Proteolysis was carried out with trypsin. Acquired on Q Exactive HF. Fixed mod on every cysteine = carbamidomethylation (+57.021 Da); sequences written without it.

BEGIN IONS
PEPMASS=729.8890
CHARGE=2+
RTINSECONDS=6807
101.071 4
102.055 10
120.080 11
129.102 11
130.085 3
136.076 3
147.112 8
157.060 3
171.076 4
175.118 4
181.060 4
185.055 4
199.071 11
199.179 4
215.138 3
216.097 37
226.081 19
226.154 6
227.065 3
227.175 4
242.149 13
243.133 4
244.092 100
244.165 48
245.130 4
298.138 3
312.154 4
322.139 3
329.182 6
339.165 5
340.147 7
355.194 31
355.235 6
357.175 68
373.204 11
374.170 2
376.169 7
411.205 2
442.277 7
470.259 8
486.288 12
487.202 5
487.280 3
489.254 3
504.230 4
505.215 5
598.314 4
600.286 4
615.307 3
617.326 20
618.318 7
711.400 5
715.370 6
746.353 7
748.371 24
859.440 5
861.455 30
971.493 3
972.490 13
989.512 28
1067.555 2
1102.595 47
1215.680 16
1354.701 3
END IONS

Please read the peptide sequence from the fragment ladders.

The precursor at m/z 729.8890 with charge 2+ has a neutral mass of 1457.763 Da.

Start at 19.018 (water plus a proton) and follow the y series from the C-terminus:
y1 147.112: +128.094 = K
y2 244.165: +97.053 = P
y3 373.204: +129.039 = E
y4 486.288: +113.084 = L/I
y5 617.326: +131.038 = M
y6 748.371: +131.045 = M
y7 861.455: +113.084 = L/I
y8 989.512: +128.057 = Q
y9 1102.595: +113.083 = L/I
y10 1215.680: +113.085 = L/I
Subtract the last y ion from the whole peptide (MH+): 243.09 = a gap (could be D + Q, or E + N, or G + W, in either order)

b series from the N-terminal end, starting value H+ (1.007):
b2 244.092: +243.085 = a gap (could be D + Q, or E + N, or G + W, in either order)
b3 357.175: +113.083 = L/I
b4 470.259: +113.084 = L/I
b5 598.314: +128.055 = Q
b6 711.400: +113.086 = L/I

Partial sequence: [243.085 Da]LLQLMMLEPK. L is written for L/I.

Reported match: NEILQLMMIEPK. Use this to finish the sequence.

NE weighs 243.086, for the gap of 243.085.
Peptide mass: 1457.762 Da (calculated).

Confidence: 0.99
Peak identities: b2 = 244.09 | b3 = 357.18 | y2 = 244.17 | y9 = 1102.60 | a2 = 216.10 | y3-H2O = 355.19 | y7 = 861.46 | y8 = 989.51 | y6 = 748.37 | y5 = 617.33 | b2-H2O = 226.08 | y10 = 1215.68 | y8-NH3 = 972.49 | internal LQ = 242.15 | y4 = 486.29 | y3 = 373.20 | y1-H2O = 129.10 | immonium E = 102.06 | b4 = 470.26 | y1 = 147.11 | internal LMM = 376.17 | b3-NH3 = 340.15 | internal ILQ = 355.24 | y2-H2O = 226.15 | a3 = 329.18 | internal MMIE = 505.22 | b6 = 711.40 | b3-H2O = 339.17 | internal QLMM = 504.23 | internal LM = 245.13 | internal IL = 227.18 | internal EI = 243.13 | immonium Q = 101.07 | internal IL-CO = 199.18 | b5 = 598.31 | internal LMMI = 489.25 | b2-NH3 = 227.07 | internal EI-CO = 215.14 | y1-NH3 = 130.09 | y8-H2O = 971.49 | internal MIE = 374.17